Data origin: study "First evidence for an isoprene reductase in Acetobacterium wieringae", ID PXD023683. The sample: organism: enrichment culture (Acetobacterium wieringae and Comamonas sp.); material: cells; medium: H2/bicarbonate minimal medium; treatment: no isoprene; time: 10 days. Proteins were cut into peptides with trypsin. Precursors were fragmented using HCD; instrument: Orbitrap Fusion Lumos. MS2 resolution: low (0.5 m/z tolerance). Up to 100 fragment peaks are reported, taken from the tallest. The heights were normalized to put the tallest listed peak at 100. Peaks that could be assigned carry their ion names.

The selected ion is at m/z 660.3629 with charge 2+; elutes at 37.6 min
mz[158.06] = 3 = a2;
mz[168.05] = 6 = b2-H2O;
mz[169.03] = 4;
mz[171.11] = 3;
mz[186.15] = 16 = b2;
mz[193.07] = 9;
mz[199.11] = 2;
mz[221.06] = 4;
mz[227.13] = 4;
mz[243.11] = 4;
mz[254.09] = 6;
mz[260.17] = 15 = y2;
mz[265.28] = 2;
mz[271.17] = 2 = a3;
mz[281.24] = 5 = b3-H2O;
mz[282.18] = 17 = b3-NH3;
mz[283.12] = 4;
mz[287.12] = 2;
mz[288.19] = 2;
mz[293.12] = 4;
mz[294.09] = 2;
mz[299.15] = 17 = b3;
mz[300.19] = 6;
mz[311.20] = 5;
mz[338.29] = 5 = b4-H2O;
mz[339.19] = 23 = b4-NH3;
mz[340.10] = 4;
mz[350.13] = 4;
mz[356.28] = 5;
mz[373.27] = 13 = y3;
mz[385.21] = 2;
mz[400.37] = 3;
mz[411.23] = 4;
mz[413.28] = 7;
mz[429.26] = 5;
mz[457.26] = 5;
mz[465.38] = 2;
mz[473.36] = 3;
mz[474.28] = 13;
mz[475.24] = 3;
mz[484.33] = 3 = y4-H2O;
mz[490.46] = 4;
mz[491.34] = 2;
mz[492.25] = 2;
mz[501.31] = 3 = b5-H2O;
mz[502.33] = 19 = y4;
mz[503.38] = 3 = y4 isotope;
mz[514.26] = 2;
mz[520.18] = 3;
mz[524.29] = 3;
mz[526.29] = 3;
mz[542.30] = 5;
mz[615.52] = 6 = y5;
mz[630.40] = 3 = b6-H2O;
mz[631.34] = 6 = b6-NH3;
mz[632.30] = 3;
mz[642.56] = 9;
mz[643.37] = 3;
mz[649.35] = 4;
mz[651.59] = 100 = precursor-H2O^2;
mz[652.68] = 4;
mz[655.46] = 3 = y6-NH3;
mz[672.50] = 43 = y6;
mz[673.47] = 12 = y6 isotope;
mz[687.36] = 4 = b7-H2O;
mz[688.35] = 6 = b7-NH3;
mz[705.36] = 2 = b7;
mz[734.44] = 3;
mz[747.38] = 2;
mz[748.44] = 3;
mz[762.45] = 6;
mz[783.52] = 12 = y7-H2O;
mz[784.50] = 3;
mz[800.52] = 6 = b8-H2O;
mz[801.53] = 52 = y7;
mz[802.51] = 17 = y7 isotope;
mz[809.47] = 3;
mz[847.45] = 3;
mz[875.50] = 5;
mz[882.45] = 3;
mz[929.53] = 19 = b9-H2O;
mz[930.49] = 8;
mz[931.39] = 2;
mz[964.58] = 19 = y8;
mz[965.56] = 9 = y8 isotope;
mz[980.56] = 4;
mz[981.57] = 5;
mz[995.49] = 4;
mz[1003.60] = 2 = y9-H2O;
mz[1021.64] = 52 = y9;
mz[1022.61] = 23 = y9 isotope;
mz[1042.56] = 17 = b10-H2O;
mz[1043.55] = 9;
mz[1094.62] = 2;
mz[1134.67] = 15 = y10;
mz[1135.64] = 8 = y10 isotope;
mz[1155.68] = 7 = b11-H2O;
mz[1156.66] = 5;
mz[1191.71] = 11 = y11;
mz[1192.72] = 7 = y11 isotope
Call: QGLGYEGLELLK (0.99)
Elemental formula: C60H98N14O19
Theoretical neutral mass: 1318.7133 Da
Precursor error: -1.5 ppm
Matched intensity: 72%
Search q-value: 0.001